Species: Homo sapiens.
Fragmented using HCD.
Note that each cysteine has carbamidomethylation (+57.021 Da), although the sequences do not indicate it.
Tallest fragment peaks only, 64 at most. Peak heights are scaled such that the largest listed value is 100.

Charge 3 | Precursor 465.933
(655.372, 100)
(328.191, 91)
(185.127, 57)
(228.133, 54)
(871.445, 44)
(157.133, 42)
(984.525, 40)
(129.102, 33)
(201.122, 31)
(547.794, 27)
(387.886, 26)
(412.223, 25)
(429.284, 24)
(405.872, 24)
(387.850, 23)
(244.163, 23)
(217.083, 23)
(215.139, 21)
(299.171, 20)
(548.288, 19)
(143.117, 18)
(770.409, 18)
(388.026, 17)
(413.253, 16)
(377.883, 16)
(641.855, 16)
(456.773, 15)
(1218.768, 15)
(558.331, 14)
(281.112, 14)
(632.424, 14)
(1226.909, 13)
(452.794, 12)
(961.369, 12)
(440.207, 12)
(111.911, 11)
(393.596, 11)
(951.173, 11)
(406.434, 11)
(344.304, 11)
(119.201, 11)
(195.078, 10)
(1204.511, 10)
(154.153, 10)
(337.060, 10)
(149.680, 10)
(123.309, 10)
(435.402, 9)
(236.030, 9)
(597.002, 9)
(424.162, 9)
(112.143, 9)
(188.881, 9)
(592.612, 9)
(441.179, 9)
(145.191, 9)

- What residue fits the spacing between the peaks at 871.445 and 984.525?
  The gap amounts to 113.080; the matching residue is leucine or isoleucine (L/I) at residue mass 113.084.

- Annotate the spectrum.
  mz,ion
244.16,y2+ +PK
429.28,y4+ +GK
558.33,y5+ +E
655.37,y6+ +P
328.19,y6++
770.41,y7+ +D
871.45,y8+ +T
984.53,y9+ +I
641.86,y12++ +AVQ
185.13,b2+ +LA
129.10,y1-H2O+
547.79,y10-H2O++
548.29,y10-NH3++
157.13,a2+
215.14,internal-IT
217.08,internal-TD
228.13,internal-VQ
299.17,internal-AVQ

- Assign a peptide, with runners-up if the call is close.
  LAVQITDPEGKPK 0.99

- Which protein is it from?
  Filamin-A (FLNA, P21333), residues 1580 to 1592.

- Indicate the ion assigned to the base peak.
  The ion y6+ gives the peak at m/z 655.372; it corresponds to the last 6 residues (PEGKPK), charge 1+.

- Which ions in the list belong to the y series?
  y2, y4, y5, y6, y7, y8, y9 and y12.

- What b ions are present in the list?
  b2.